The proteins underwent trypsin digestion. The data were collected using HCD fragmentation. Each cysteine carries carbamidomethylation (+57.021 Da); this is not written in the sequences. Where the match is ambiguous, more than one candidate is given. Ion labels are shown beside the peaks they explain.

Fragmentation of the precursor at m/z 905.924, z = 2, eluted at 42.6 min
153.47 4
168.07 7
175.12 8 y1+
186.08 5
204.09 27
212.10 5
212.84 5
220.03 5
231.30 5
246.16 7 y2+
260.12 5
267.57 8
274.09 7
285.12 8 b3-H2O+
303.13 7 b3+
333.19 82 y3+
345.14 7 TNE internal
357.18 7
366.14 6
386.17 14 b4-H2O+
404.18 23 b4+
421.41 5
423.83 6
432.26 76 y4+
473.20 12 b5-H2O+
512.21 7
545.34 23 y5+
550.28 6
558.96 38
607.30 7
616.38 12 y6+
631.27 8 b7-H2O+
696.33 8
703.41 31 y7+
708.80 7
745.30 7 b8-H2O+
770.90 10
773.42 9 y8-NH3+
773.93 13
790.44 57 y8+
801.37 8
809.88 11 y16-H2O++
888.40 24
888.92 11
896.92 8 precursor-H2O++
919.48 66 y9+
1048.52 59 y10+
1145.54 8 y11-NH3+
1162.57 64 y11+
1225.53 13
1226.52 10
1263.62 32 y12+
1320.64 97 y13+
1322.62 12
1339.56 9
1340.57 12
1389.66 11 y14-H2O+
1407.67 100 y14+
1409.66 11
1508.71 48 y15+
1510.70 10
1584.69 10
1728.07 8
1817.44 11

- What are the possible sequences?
  SSQTSGTNEQ(deam)SSAIVSAR [very high, 99%]

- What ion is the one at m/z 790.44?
  m/z 790.44 is labelled y8+, which refers to the last 8 residues (SSAIVSAR), charge 1+.

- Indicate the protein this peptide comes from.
  General vesicular transport factor p115 (USO1, O60763), residues 765 to 782.

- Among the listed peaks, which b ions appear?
  b3 and b4.

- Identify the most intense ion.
  m/z: 1407.67 | Ion: y14+ | Description: the last 14 residues (SGTNEQSSAIVSAR), charge 1+